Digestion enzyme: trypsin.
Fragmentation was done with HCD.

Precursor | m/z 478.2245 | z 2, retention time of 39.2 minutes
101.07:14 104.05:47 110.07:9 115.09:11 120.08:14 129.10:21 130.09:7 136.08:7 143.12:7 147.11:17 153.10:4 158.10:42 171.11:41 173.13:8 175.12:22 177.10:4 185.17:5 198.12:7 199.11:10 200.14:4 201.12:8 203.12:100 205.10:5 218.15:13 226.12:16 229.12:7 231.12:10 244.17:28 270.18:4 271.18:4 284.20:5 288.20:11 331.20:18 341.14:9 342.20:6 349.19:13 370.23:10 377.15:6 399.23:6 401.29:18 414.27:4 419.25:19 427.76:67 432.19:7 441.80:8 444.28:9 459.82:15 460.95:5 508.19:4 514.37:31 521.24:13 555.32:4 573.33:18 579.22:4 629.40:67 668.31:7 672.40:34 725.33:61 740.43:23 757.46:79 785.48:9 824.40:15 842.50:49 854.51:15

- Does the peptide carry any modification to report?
  The answer is no.

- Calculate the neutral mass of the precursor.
  (m/z − 1.00728) × 2 = 954.434 Da.

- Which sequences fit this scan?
  MVGFGDMAK
P(correct): 99%
Not ruled out: -

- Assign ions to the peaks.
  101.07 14 unassigned
104.05 47 M immonium
110.07 9 unassigned
115.09 11 unassigned
120.08 14 F immonium
129.10 21 y1-H2O
130.09 7 y1-NH3
136.08 7 unassigned
143.12 7 unassigned
147.11 17 y1
153.10 4 unassigned
158.10 42 unassigned
171.11 41 unassigned
173.13 8 unassigned
175.12 22 unassigned
177.10 4 unassigned
185.17 5 unassigned
198.12 7 unassigned
199.11 10 unassigned
200.14 4 y2-H2O
201.12 8 y2-NH3
203.12 100 a2
205.10 5 unassigned
218.15 13 y2
226.12 16 unassigned
229.12 7 unassigned
231.12 10 b2
244.17 28 unassigned
270.18 4 unassigned
271.18 4 unassigned
284.20 5 unassigned
288.20 11 unassigned
331.20 18 unassigned
341.14 9 unassigned
342.20 6 unassigned
349.19 13 y3
370.23 10 unassigned
377.15 6 internal GFGD
399.23 6 unassigned
401.29 18 unassigned
414.27 4 unassigned
419.25 19 unassigned
427.76 67 unassigned
432.19 7 unassigned
441.80 8 unassigned
444.28 9 unassigned
459.82 15 unassigned
460.95 5 unassigned
508.19 4 unassigned
514.37 31 unassigned
521.24 13 y5
555.32 4 unassigned
573.33 18 unassigned
579.22 4 unassigned
629.40 67 unassigned
668.31 7 y6
672.40 34 unassigned
725.33 61 y7
740.43 23 unassigned
757.46 79 unassigned
785.48 9 unassigned
824.40 15 y8
842.50 49 unassigned
854.51 15 unassigned

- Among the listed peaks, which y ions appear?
  y1, y2, y3, y5, y6, y7 and y8.

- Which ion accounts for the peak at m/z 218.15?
  The signal at m/z 218.15 is annotated y2: the last 2 residues (AK), charge 1+.

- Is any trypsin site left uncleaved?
  None.